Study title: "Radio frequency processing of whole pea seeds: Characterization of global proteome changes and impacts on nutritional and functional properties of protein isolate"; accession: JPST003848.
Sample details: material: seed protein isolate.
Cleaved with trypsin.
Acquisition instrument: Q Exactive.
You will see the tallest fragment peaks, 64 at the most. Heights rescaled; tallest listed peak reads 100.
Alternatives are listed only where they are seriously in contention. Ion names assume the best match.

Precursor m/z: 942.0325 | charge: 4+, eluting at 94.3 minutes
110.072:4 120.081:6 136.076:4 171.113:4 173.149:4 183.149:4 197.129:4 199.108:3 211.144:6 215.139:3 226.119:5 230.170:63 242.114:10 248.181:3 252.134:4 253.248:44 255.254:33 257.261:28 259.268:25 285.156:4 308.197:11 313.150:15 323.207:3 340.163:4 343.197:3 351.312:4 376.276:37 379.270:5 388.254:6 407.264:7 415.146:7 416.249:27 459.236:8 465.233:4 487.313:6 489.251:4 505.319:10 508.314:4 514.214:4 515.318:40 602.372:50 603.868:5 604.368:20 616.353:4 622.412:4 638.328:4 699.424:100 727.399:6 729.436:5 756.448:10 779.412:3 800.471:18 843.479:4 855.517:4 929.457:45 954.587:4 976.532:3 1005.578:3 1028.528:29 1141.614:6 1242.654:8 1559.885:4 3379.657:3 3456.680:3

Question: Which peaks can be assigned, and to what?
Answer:
376.276 y1 +K[TMT6plex]
505.319 y2 +E
602.372 y3 +P
699.424 y4 +P
800.471 y5 +T
603.868 y9^2+
416.249 b1 +[TMT6plex]-W
515.318 b2 +V
727.399 b4 +PD
929.457 b6 +SD
1028.528 b7 +V
1141.614 b8 +I
1242.654 b9 +T
487.313 y2-18
388.254 a1
171.113 TP-28 internal
183.149 PL-28 internal
197.129 VP internal
199.108 TP internal
211.144 PL internal
215.139 IT internal
308.197 PPL internal
343.197 ITQ internal
407.264 PPLV internal
415.146 PDSD internal
508.314 PPLVT internal
514.214 PDSDV internal
616.353 EEK[TMT6plex] internal
729.436 LEEK[TMT6plex] internal
779.412 EEK[TMT6plex]Y internal
136.076 imm Y
230.170 tag ion

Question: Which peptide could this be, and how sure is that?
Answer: [TMT6plex]-WVPDSDVITQILEEK[TMT6plex]YPSPPLVTPPEK[TMT6plex]
Confidence: 99%

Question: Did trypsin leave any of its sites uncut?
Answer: Yes; the enzyme missed 1, after K15.